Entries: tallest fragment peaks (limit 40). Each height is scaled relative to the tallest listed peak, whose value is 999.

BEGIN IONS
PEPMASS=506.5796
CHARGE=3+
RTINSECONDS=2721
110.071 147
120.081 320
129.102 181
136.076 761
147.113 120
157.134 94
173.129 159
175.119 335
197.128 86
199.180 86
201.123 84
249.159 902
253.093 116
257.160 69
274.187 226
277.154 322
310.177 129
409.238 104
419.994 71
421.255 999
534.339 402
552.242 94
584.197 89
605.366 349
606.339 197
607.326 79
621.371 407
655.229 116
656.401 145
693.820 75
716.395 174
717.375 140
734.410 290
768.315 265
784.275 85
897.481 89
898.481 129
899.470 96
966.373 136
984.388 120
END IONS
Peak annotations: 421.255: y3+, 621.371: y5+, 534.339: y4+, 175.119: y1+, 120.081: Imm-F, 768.315: b7+, 274.187: y2+, 173.129: internal-SL-CO, 110.071: Imm-H, 966.373: b9-H2O+, 984.388: b9+, 253.093: internal-DH, 157.134: a2+, 552.242: b5+, 201.123: internal-SL, 693.820: y12-H2O++, 257.160: y2-NH3+
Candidates, best first:
  LADHDTDESLFVR (confidence 99%)
Mods: none; Calculated mass: 1516.7158 Da; Error: +0.8 ppm; Explained intensity: 46%; Source protein: Uncharacterized protein (A0A7M7GBE6); Location: 152-164; Taxon: Nasonia vitripennis; Order taken from the database: L1-D5, T6-D7

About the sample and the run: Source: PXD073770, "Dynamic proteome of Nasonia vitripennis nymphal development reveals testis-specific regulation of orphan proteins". In terms of species, the sample is from Nasonia vitripennis. Proteomic profiling of heads, legs and testes of Nasonia vitripennis males across four successive pupal stages (white, red-eyed white, bicolor, black nymph), with a focus on testis differentiation. Each tissue and stage was sampled as three independent pools of 64 wasps. Proteolytic enzyme: trypsin. Instrument | Q Exactive HF.